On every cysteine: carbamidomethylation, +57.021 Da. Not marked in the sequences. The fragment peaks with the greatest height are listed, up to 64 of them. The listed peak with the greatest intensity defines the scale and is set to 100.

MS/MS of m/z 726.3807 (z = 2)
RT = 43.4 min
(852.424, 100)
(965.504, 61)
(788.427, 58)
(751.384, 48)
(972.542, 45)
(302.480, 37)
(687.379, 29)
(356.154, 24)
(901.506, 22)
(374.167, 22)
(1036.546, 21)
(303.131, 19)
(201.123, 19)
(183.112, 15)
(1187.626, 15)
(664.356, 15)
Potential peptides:
1) ISSGAALTSATGM(ox)LR [fairly high]
PTMs: oxidation on M13
Molecular formula: C59H106N18O22S
Share of listed intensity explained: 82%
Bond coverage: 6 of 14
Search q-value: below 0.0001
Order taken from the database: I1-S2, S3-A5, A10-R15
Fragment ions: y8+ 852.42 | y9+ 965.50 | b9+ 788.43 | y7+ 751.38 | y10-CH4SO+ 972.54 | y7-CH4SO+ 687.38 | y9-CH4SO+ 901.51 | y10+ 1036.55 | int SSGA 303.13 | b2+ 201.12 | b2-H2O+ 183.11 | y6+ 664.36

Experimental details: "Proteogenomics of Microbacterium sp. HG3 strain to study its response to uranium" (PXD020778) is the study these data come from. Sample: Microbacterium sp. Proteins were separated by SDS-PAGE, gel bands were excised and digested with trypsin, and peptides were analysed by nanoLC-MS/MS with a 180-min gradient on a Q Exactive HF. Enzymatic digestion was performed using trypsin. Spectra were acquired on Q Exactive HF.